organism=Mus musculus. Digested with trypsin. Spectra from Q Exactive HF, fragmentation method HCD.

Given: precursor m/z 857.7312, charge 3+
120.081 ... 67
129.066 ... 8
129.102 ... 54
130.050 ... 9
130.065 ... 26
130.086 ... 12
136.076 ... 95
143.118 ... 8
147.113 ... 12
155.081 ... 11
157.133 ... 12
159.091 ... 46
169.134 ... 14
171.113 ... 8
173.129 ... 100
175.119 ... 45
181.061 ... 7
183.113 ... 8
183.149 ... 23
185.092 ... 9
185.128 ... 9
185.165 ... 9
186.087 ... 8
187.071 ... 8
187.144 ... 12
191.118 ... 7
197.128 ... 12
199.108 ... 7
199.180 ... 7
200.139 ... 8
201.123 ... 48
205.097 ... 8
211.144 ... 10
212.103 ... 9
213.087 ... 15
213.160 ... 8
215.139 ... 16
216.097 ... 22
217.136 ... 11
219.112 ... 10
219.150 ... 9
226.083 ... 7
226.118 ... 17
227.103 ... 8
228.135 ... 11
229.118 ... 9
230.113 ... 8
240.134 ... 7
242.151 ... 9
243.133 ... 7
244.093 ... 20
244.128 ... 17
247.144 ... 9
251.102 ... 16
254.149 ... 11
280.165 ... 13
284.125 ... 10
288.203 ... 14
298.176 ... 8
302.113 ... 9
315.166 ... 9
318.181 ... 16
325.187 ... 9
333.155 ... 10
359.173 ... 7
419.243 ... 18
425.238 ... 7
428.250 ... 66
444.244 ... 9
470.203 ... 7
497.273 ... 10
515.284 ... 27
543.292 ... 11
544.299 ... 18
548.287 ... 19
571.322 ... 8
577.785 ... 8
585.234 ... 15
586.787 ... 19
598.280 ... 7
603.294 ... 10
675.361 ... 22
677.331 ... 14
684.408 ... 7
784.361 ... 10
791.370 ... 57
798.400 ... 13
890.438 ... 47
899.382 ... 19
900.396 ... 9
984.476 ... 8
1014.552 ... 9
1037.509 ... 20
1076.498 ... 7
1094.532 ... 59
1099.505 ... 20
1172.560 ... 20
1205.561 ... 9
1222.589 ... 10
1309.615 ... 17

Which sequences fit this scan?
TVDKAPDAWDYSQGFVNEEMIR
Assignment confidence: 99%
Other candidates: none

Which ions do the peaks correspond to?
173.129 a2
136.076 Imm-Y
120.081 Imm-F
1094.532 y9
791.370 y6
201.123 b2
890.438 y7
159.091 Imm-W
175.119 y1
515.284 b5
216.097 int SQ
244.093 int NE
1099.505 b10
1037.509 y8
548.287 y4
419.243 y3
244.128 int DK
1309.615 y11
251.102 int YS
585.234 int PDAWD
213.087 int PD
288.203 y2
677.331 y5
798.400 b8
497.273 b5-H2O
284.125 int APD
1222.589 y10
333.155 int QGF
302.113 int WD
247.144 int FV
444.244 b4
185.092 int PD-CO
1205.561 y10-NH3
219.150 int FV-CO
315.166 int DKA
984.476 b9
187.071 int DA
205.097 int GF
186.087 int QG
183.113 b2-H2O
200.139 int KA
226.083 int NE-H2O
470.203 int PDAW

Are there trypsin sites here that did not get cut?
1: after K4.

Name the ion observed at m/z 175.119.
Peak at m/z 175.119, assigned y1: the last residue (R), charge 1+.

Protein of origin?
NADH-cytochrome b5 reductase 3 (Cyb5r3, Q9DCN2), residues 238 to 259.